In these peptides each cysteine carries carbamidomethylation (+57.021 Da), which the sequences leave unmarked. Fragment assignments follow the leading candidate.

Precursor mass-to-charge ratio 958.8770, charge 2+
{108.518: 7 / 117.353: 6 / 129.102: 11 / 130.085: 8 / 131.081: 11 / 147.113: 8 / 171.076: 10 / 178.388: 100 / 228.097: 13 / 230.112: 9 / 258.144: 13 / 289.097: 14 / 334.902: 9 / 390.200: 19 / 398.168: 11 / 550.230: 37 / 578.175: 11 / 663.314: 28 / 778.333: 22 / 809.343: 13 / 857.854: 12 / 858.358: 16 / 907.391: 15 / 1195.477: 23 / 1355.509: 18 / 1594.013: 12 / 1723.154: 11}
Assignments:
y1 147.113
y3 390.200
y4 550.230
y5 663.314
y7 907.391
y9 1195.477
y10 1355.509
y1-H2O 129.102
y1-NH3 130.085
y2-H2O 258.144
b3-H2O 228.097
a2 131.081
internal-QC 289.097
internal-CCQE 578.175
Candidate peptides:
  GTSSTQCCQEDLCNEK	99%
Chemical formula: C71H117N23O33S3; Explained intensity: 49%; Backbone bonds with an ion: 7 of 15; Protein: Lymphocyte antigen 6D (LY6D, Q14210); Position in protein: 80-95; Measured neutral mass: 1915.739 Da; Peptide ends: one end was not made by the enzyme

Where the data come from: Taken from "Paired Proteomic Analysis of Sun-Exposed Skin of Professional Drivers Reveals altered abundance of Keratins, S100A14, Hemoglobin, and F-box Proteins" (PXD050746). The specimen is from Homo sapiens. The sample: material: facial skin (microdermabrasion sample). Digestion was done with trypsin. Instrument: Orbitrap Fusion Lumos, HCD.